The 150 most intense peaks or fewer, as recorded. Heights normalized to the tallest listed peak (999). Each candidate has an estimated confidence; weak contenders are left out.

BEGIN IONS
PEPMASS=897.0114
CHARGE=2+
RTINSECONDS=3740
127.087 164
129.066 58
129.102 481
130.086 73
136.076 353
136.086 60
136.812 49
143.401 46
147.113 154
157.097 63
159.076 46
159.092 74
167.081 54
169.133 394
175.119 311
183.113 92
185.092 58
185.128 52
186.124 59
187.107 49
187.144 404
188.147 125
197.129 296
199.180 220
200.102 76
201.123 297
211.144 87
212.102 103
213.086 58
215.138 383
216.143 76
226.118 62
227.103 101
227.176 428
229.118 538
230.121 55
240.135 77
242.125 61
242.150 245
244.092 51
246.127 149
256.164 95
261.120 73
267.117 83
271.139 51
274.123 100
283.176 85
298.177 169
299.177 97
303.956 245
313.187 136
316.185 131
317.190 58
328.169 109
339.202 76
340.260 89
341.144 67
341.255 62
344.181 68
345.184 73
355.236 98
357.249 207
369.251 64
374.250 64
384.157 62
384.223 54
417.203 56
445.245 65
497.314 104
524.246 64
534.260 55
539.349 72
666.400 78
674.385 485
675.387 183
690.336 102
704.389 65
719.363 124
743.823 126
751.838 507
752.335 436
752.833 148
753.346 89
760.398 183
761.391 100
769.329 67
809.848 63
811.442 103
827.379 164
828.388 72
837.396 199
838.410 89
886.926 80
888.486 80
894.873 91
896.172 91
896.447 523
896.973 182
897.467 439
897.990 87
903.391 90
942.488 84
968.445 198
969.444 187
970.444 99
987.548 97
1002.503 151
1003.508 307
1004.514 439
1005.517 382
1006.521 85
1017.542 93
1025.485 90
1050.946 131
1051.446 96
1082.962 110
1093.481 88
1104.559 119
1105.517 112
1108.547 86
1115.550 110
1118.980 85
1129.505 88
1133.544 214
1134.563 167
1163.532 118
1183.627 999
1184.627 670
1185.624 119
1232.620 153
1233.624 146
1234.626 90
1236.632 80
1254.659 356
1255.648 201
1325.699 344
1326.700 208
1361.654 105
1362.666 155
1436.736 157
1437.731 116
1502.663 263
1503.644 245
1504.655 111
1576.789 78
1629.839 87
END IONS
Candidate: LLLQAAPQFHPGYPLK - almost certain, 99%
Modified residues: none
Formula: C87H133N21O20
Intensity explained: 28%
Cleavages seen: 9 of 15
Protein: Titin (Ttn, A2ASS6)
Residues: 32409-32424
Residues whose order the peaks leave open: P7-F9, P11-Y13, P14-L15
Matched peaks:
129.102,y(1)-H2O
130.086,y(1)-NH3
136.076,imm. Y
147.113,y(1)
199.180,a(2)
227.176,b(2)
240.135,int. AAP
271.139,int. QAA
313.187,int. LQA
340.260,b(3)
355.236,int. LLQ
357.249,y(3)
384.223,int. LQAA
539.349,b(5)
674.385,y(6)
675.387,y(6) 13C
811.442,y(7)
888.486,precursor-NH3(2+)
1183.627,y(10)
1184.627,y(10) 13C
1185.624,y(10) 13C2
1254.659,y(11)
1325.699,y(12)
1326.700,y(12) 13C
1436.736,y(13)-NH3
1437.731,y(13)-NH3 13C

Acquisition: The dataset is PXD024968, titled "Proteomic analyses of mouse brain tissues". The sample analysed here came from Mus musculus. The protease used was trypsin. Fragment spectra were generated by HCD and measured on Q Exactive HF.